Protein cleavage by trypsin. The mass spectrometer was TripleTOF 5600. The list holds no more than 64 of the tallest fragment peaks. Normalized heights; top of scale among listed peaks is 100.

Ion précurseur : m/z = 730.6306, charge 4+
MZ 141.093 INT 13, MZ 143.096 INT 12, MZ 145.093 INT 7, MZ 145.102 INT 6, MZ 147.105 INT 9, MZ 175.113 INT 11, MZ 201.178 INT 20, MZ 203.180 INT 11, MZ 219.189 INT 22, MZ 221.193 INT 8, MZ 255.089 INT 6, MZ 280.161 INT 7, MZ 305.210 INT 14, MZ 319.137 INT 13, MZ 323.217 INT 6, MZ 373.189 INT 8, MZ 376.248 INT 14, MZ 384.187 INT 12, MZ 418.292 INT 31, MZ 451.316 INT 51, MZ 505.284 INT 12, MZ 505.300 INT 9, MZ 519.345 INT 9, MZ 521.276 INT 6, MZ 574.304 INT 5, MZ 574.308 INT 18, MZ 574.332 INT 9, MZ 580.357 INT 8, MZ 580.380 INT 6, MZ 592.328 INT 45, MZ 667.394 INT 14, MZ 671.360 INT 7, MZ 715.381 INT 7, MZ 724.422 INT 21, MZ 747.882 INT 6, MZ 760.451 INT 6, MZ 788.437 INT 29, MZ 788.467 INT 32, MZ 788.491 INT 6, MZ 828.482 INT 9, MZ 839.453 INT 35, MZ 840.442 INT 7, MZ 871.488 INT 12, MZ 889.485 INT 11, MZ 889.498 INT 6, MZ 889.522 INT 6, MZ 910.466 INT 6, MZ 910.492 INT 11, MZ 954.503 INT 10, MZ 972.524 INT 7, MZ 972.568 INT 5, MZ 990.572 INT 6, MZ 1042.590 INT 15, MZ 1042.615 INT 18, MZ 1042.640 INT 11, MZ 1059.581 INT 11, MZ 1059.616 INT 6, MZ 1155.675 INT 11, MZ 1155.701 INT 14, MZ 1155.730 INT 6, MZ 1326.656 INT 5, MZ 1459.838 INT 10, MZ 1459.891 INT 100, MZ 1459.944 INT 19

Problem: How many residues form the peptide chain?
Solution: The peptide is 23 residues long.

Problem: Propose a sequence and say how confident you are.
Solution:
1. (itraq8)-AESPVTTSVGNFVAEDTAN(deam)GSEK(itraq8)	almost certain

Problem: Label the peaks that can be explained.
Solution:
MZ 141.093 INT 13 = unknown, MZ 143.096 INT 12 = unknown, MZ 145.093 INT 7 = unknown, MZ 145.102 INT 6 = unknown, MZ 147.105 INT 9 = unknown, MZ 175.113 INT 11 = unknown, MZ 201.178 INT 20 = unknown, MZ 203.180 INT 11 = unknown, MZ 219.189 INT 22 = unknown, MZ 221.193 INT 8 = unknown, MZ 255.089 INT 6 = unknown, MZ 280.161 INT 7 = unknown, MZ 305.210 INT 14 = unknown, MZ 319.137 INT 13 = unknown, MZ 323.217 INT 6 = unknown, MZ 373.189 INT 8 = unknown, MZ 376.248 INT 14 = b1, MZ 384.187 INT 12 = unknown, MZ 418.292 INT 31 = unknown, MZ 451.316 INT 51 = y1, MZ 505.284 INT 12 = unknown, MZ 505.300 INT 9 = b2, MZ 519.345 INT 9 = unknown, MZ 521.276 INT 6 = unknown, MZ 574.304 INT 5 = unknown, MZ 574.308 INT 18 = b3-H2O, MZ 574.332 INT 9 = unknown, MZ 580.357 INT 8 = y2, MZ 580.380 INT 6 = unknown, MZ 592.328 INT 45 = b3, MZ 667.394 INT 14 = y3, MZ 671.360 INT 7 = b4-H2O, MZ 715.381 INT 7 = unknown, MZ 724.422 INT 21 = y4, MZ 747.882 INT 6 = unknown, MZ 760.451 INT 6 = a5, MZ 788.437 INT 29 = b5, MZ 788.467 INT 32 = unknown, MZ 788.491 INT 6 = unknown, MZ 828.482 INT 9 = unknown, MZ 839.453 INT 35 = y5, MZ 840.442 INT 7 = unknown, MZ 871.488 INT 12 = b6-H2O, MZ 889.485 INT 11 = unknown, MZ 889.498 INT 6 = b6, MZ 889.522 INT 6 = unknown, MZ 910.466 INT 6 = y6, MZ 910.492 INT 11 = unknown, MZ 954.503 INT 10 = unknown, MZ 972.524 INT 7 = b7-H2O, MZ 972.568 INT 5 = unknown, MZ 990.572 INT 6 = unknown, MZ 1042.590 INT 15 = unknown, MZ 1042.615 INT 18 = unknown, MZ 1042.640 INT 11 = unknown, MZ 1059.581 INT 11 = b8-H2O, MZ 1059.616 INT 6 = unknown, MZ 1155.675 INT 11 = unknown, MZ 1155.701 INT 14 = unknown, MZ 1155.730 INT 6 = unknown, MZ 1326.656 INT 5 = y10, MZ 1459.838 INT 10 = unknown, MZ 1459.891 INT 100 = unknown, MZ 1459.944 INT 19 = unknown